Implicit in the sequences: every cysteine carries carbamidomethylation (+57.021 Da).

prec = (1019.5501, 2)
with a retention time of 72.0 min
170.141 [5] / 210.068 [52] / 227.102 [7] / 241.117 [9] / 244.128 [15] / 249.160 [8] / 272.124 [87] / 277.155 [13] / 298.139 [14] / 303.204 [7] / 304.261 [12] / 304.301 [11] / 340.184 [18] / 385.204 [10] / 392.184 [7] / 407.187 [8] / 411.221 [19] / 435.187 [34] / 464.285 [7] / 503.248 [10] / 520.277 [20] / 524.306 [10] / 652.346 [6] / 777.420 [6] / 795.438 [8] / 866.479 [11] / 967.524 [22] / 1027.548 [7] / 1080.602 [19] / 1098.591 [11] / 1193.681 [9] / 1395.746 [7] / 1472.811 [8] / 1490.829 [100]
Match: DGVYLPAELLTASMLAFVK, probability 99%
Modified residues: none
Chemical formula: C95H152N20O27S
Mass error: -0.0 ppm
Cleavages seen: 9 of 18
Neutral mass: 2037.086 Da
Residues the ladder does not order: D1-V3, P6-E8, S13-L15, A16-K19
Labelled peaks: 244.128 -> a3, 249.160 -> YL-CO internal, 272.124 -> b3, 277.155 -> YL internal, 298.139 -> PAE internal, 411.221 -> LPAE internal, 435.187 -> b4, 464.285 -> y4, 524.306 -> PAELL internal, 777.420 -> y7-H2O, 795.438 -> y7, 866.479 -> y8, 967.524 -> y9, 1080.602 -> y10, 1193.681 -> y11, 1472.811 -> y14-H2O, 1490.829 -> y14

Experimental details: Origin (species): Toxoplasma gondii GT1. The study characterises Daughter Cell Scaffold proteins (DCS1, DCS2, PP2A-B2/DCS3) needed for cytokinetic abscission in Toxoplasma gondii tachyzoites. HA-tagged auxin-degradable strains and the parental Tir1 strain were used in anti-HA co-immunoprecipitations, with input and bound fractions analysed by mass spectrometry to find interacting partners. The protease used was trypsin. MS used: Q Exactive.